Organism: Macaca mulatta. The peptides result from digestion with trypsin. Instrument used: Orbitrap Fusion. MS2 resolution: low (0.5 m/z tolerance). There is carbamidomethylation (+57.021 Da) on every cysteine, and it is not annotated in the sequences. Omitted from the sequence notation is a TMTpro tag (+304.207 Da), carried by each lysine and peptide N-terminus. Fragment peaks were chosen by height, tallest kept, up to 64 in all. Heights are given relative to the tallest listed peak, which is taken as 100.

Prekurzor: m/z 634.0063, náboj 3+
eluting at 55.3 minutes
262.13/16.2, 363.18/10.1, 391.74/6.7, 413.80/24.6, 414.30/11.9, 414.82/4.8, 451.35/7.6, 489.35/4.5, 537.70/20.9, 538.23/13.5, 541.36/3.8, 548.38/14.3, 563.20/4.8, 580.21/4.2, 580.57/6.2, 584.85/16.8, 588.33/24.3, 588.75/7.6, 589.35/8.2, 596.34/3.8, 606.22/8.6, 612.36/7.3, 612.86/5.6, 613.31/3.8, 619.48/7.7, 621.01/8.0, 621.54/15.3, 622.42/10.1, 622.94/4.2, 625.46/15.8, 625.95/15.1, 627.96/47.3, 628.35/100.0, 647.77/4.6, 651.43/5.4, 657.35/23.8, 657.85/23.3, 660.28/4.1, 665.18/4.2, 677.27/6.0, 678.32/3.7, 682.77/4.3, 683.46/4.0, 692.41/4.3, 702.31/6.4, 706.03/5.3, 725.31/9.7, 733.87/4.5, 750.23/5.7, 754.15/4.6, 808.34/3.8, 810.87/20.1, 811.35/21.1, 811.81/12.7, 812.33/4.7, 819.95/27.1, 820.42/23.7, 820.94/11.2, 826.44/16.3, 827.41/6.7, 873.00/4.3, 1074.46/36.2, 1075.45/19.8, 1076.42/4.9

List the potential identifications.
AIVHTPGGWAAASDSR
ID confidence: 99%

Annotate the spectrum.
262.13 -> y2 | 606.22 -> y6 | 677.27 -> y7 | 1074.46 -> y11 | 537.70 -> y11(2+) | 725.31 -> b4 | 363.18 -> b4(2+) | 826.44 -> b5 | 413.80 -> b5(2+) | 612.36 -> b9(2+) | 683.46 -> b11(2+) | 819.95 -> b14(2+) | 660.28 -> y7-NH3 | 810.87 -> b14-H2O(2+) | 588.33 -> b3 or y12(2+) | 628.35 -> parent-H2O(3+) | 827.41 -> b5 13C | 1075.45 -> y11 13C

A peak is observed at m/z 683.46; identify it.
m/z 683.46 is labelled b11(2+), which refers to the first 11 residues (AIVHTPGGWAA), charge 2+.

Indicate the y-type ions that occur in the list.
y2, y6, y7 and y11.